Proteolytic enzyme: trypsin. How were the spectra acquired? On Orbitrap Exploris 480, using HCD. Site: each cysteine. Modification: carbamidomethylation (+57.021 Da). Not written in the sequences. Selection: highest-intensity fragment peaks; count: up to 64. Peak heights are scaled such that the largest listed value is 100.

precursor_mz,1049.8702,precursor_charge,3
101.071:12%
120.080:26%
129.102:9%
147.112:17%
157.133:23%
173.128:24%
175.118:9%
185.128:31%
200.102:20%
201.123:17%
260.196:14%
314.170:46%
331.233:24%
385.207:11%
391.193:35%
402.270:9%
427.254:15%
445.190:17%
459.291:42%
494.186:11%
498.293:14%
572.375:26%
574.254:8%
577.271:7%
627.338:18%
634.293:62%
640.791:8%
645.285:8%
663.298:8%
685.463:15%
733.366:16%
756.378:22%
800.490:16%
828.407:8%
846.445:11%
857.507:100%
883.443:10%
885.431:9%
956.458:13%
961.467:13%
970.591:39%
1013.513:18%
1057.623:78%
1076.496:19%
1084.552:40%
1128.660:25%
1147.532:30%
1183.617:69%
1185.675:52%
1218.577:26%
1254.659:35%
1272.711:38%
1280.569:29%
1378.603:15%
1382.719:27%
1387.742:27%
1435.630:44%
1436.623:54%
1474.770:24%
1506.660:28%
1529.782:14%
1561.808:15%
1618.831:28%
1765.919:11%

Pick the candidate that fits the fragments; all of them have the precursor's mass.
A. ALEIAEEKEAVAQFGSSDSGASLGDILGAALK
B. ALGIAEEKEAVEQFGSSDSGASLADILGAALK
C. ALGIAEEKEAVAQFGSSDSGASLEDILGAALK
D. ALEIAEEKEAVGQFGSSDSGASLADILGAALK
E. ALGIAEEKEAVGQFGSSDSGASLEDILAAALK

Select A (ALEIAEEKEAVAQFGSSDSGASLGDILGAALK).

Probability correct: 0.99
Fragment annotation:
m/z 147.112: y1
m/z 260.196: y2
m/z 331.233: y3
m/z 402.270: y4
m/z 459.291: y5
m/z 572.375: y6
m/z 685.463: y7
m/z 800.490: y8
m/z 857.507: y9
m/z 970.591: y10
m/z 1057.623: y11
m/z 1128.660: y12
m/z 1185.675: y13
m/z 1272.711: y14
m/z 1387.742: y15
m/z 1474.770: y16
m/z 1561.808: y17
m/z 1618.831: y18
m/z 883.443: y19(2+)
m/z 185.128: b2
m/z 314.170: b3
m/z 427.254: b4
m/z 498.293: b5
m/z 627.338: b6
m/z 756.378: b7
m/z 1013.513: b9
m/z 1084.552: b10
m/z 1183.617: b11
m/z 1254.659: b12
m/z 1382.719: b13
m/z 1529.782: b14
m/z 129.102: y1-H2O
m/z 828.407: b16-H2O(2+)
m/z 157.133: a2
m/z 200.102: int(AQ)
m/z 101.071: immonium Q
m/z 120.080: immonium F
Further peaks fit a co-eluting peptide: SIEDFAGCAADDLVGWSER, 2+, precursor 1049.46. Ions: y1 175.118, b2 201.123, y3 391.193, b4 445.190, y4 577.271, y5 634.293, b6 663.298, y6 733.366, y7 846.445, y8 961.467, y9 1076.496, y10 1147.532, y11 1218.577, y12 1378.603, y13 1435.630, y14 1506.660